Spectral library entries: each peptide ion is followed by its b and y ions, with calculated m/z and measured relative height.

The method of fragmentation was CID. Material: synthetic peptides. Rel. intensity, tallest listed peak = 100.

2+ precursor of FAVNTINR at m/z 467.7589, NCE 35
#1 (175.119,5%) y1
#2 (219.113,71%) b2
#3 (252.150,1%) y4++
#4 (289.162,19%) y2
#5 (309.172,1%) y5++
#6 (318.181,26%) b3
#7 (358.706,18%) y6++
#8 (394.225,2%) y7++
#9 (402.246,29%) y3
#10 (432.224,14%) b4
#11 (503.294,27%) y4
#12 (533.272,10%) b5
#13 (617.337,91%) y5
#14 (646.356,6%) b6
#15 (716.405,100%) y6
#16 (760.399,4%) b7
#17 (787.442,11%) y7

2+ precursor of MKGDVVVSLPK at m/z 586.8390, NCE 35
#1 (244.166,12%) y2
#2 (260.143,13%) b2
#3 (266.133,1%) b5++
#4 (272.179,1%) y5++
#5 (317.164,1%) b3
#6 (357.250,2%) y3
#7 (365.202,1%) b7++
#8 (371.247,1%) y7++
#9 (408.718,1%) b8++
#10 (432.191,8%) b4
#11 (444.282,9%) y4
#12 (465.260,1%) b9++
#13 (521.319,27%) y10++
#14 (531.260,8%) b5
#15 (543.350,10%) y5
#16 (630.328,6%) b6
#17 (642.419,17%) y6
#18 (729.396,8%) b7
#19 (741.487,13%) y7
#20 (816.428,3%) b8
#21 (856.514,7%) y8
#22 (913.535,100%) y9
#23 (929.512,17%) b9
#24 (1026.565,1%) b10
#25 (1041.630,6%) y10

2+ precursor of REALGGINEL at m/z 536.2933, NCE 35
#1 (261.145,2%) y2
#2 (286.151,2%) b2
#3 (349.203,1%) b7++
#4 (357.188,8%) b3
#5 (375.187,12%) y3
#6 (406.225,4%) b8++
#7 (470.746,100%) b9++
#8 (488.271,4%) y4
#9 (527.294,45%) b5
#10 (545.293,2%) y5
#11 (584.315,4%) b6
#12 (602.314,4%) y6
#13 (697.399,28%) b7
#14 (715.398,5%) y7
#15 (786.436,1%) y8
#16 (811.442,13%) b8
#17 (940.485,9%) b9

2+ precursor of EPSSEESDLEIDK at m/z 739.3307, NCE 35
#1 (227.103,1%) b2
#2 (262.140,18%) y2
#3 (314.135,1%) b3
#4 (375.224,29%) y3
#5 (401.167,1%) b4
#6 (410.208,1%) y7++
#7 (474.730,1%) y8++
#8 (504.266,39%) y4
#9 (530.209,4%) b5
#10 (539.251,2%) y9++
#11 (582.767,3%) y10++
#12 (617.350,31%) y5
#13 (626.283,17%) y11++
#14 (659.252,2%) b6
#15 (674.809,4%) y12++
#16 (732.377,8%) y6
#17 (746.284,1%) b7
#18 (819.409,87%) y7
#19 (861.311,2%) b8
#20 (948.452,100%) y8
#21 (974.395,1%) b9
#22 (1077.495,26%) y9
#23 (1103.438,2%) b10
#24 (1164.527,9%) y10
#25 (1216.522,2%) b11
#26 (1251.559,5%) y11
#27 (1331.548,2%) b12
#28 (1348.611,1%) y12

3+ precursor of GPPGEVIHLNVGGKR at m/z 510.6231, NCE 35
#1 (152.111,1%) y2++
#2 (155.081,2%) b2
#3 (175.119,1%) y1
#4 (209.132,1%) y4++
#5 (252.134,1%) b3
#6 (258.666,1%) y5++
#7 (303.214,1%) y2
#8 (309.156,1%) b4
#9 (315.688,1%) y6++
#10 (360.235,1%) y3
#11 (372.230,1%) y7++
#12 (394.208,1%) b8++
#13 (417.257,1%) y4
#14 (438.198,1%) b5
#15 (440.759,1%) y8++
#16 (450.751,1%) b9++
#17 (497.301,1%) y9++
#18 (507.772,1%) b10++
#19 (516.325,1%) y5
#20 (537.267,1%) b6
#21 (546.835,2%) y10++
#22 (557.306,1%) b11++
#23 (585.817,1%) b12++
#24 (611.357,1%) y11++
#25 (614.328,1%) b13++
#26 (630.368,1%) y6
#27 (639.867,8%) y12++
#28 (650.351,1%) b7
#29 (678.375,1%) b14++
#30 (688.394,100%) y13++
#31 (736.920,1%) y14++
#32 (743.452,1%) y7
#33 (787.410,1%) b8
#34 (880.511,1%) y8
#35 (900.494,1%) b9
#36 (993.595,1%) y9
#37 (1014.537,1%) b10
#38 (1092.664,1%) y10
#39 (1113.605,1%) b11
#40 (1170.627,1%) b12
#41 (1227.648,1%) b13